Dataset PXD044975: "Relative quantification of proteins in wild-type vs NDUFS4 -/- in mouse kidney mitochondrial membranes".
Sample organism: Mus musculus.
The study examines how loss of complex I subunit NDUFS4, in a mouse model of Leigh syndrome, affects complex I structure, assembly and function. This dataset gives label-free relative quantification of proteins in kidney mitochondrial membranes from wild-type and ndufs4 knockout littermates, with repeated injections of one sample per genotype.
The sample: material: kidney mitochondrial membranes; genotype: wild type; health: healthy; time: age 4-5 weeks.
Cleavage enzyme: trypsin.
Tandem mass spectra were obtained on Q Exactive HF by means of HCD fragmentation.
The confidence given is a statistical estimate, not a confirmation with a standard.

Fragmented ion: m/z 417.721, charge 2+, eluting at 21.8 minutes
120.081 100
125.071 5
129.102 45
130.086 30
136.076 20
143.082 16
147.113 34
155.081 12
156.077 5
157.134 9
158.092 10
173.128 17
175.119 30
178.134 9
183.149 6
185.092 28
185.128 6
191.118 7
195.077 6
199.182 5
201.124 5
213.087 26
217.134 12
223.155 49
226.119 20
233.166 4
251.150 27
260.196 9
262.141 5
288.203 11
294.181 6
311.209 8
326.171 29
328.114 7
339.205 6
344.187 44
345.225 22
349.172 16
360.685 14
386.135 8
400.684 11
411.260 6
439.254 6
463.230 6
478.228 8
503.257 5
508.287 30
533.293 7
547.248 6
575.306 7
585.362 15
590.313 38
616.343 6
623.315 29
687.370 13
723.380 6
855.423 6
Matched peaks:
- imm F, 120.081
- y_1-H2O+, 129.102
- y_7++, 344.187
- y_6+, 590.313
- y_1+, 147.113
- y_1-NH3+, 130.086
- int(PGA), 226.119
- y_3+, 349.172
- y_7+, 687.370
- a_2+, 217.134
- y_5+, 533.293
- int(PGAI), 339.205
- y_2+, 262.141
Best candidate: FPGAISDK [99%]
Formula: C38H59N9O12 | Theoretical neutral mass: 833.4283 Da | From protein: D-beta-hydroxybutyrate dehydrogenase, mitochondrial (Bdh1, Q80XN0) | Protein positions: 332-339 | Observed mass: 833.427 Da | Specificity: one end was not made by the enzyme